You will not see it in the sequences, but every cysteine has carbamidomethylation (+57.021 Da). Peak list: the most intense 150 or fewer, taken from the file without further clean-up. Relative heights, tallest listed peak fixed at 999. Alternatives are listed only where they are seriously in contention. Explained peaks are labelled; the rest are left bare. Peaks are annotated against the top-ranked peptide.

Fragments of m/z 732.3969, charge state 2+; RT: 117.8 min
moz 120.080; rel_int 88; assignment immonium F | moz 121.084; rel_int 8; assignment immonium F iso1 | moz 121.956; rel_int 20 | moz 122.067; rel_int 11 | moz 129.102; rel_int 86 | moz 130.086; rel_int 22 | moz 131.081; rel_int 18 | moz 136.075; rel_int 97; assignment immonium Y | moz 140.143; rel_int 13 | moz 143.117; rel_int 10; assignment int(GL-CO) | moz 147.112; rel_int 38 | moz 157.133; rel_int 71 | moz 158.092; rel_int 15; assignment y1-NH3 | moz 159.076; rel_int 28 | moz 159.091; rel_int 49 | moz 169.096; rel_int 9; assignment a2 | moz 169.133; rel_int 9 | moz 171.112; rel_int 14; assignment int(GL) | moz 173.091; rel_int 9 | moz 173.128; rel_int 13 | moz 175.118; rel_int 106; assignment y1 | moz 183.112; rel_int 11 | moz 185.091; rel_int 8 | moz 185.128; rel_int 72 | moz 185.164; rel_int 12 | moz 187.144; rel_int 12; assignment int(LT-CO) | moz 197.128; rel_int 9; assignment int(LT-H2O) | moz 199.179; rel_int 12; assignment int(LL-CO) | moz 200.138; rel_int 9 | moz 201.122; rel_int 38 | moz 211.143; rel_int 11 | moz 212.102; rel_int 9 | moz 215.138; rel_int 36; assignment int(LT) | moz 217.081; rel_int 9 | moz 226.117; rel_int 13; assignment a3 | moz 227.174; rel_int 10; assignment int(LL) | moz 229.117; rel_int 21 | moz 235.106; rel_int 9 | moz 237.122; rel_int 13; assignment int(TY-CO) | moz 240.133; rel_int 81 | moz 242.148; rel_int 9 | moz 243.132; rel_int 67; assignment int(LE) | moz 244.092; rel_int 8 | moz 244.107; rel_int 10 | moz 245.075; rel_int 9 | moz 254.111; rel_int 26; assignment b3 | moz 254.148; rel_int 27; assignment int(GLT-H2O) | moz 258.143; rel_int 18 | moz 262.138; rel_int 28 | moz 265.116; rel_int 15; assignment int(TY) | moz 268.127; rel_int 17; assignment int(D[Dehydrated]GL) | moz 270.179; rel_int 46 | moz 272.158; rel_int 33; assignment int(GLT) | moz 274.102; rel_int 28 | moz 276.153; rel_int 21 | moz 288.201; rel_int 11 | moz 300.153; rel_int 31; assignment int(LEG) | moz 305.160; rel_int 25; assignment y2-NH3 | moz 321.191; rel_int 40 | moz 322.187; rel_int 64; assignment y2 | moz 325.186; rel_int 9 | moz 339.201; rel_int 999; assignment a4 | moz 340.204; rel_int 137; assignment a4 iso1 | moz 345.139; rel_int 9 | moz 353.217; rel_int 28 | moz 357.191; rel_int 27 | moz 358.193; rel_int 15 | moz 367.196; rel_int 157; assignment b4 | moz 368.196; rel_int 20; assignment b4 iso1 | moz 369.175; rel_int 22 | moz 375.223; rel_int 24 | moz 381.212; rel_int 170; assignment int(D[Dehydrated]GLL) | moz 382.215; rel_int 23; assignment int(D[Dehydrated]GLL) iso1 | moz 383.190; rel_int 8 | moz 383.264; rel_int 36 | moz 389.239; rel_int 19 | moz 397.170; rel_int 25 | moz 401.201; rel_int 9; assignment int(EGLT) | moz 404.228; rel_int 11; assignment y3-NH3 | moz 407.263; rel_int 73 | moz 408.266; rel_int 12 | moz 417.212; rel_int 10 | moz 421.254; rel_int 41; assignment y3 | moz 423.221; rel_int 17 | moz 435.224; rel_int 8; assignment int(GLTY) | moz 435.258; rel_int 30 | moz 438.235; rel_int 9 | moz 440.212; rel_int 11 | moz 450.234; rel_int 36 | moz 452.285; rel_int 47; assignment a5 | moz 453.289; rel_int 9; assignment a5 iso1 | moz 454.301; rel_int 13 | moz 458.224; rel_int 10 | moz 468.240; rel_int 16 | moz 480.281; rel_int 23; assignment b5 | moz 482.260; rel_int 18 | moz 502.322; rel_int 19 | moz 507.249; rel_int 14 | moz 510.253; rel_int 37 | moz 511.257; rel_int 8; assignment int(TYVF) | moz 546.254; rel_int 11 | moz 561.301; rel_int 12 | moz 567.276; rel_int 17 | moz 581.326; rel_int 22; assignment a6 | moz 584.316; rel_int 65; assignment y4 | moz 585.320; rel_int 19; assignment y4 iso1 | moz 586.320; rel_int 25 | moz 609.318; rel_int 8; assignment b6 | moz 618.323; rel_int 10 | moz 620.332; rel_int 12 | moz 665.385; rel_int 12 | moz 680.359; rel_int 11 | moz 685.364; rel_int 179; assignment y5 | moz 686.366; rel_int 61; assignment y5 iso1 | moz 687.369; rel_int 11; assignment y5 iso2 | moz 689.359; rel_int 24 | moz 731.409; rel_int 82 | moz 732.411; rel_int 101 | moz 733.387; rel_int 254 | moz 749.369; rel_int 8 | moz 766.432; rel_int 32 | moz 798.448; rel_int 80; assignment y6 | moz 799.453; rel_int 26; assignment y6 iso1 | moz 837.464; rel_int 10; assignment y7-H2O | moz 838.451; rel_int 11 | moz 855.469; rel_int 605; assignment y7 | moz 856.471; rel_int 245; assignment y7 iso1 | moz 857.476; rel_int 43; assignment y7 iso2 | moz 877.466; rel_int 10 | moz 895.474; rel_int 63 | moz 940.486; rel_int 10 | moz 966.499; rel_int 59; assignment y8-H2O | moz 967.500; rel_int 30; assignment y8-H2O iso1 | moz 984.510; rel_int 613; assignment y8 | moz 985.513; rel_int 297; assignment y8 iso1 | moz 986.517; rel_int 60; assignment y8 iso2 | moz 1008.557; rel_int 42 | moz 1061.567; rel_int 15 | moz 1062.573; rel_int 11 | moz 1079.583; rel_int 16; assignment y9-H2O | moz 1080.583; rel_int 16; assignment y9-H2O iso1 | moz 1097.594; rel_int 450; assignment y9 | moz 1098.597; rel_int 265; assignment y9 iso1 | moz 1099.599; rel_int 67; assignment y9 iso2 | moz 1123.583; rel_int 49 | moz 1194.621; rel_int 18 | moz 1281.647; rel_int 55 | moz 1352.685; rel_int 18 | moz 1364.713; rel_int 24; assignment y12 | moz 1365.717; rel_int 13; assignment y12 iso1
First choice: VD[Dehydrated]GLLEGLTYVFR (prob. 0.85)
Modifications: dehydration on D2
Monoisotopic mass: 1462.7820 Da
Precursor mass error: -1.9 ppm
Explained intensity: 71%
Taxon: Mus musculus
Observed mass: 1462.779 Da
Order taken from the database: D2-G3

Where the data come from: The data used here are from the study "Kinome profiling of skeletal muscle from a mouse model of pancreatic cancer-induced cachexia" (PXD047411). The origin of the sample is Mus musculus. Conditions of this sample: strain: C57BL/6J; material: quadriceps muscle; extract: multiplexed kinase inhibitor bead enrichment. Digest: trypsin. MS instrument: Q Exactive HF | fragmentation: HCD.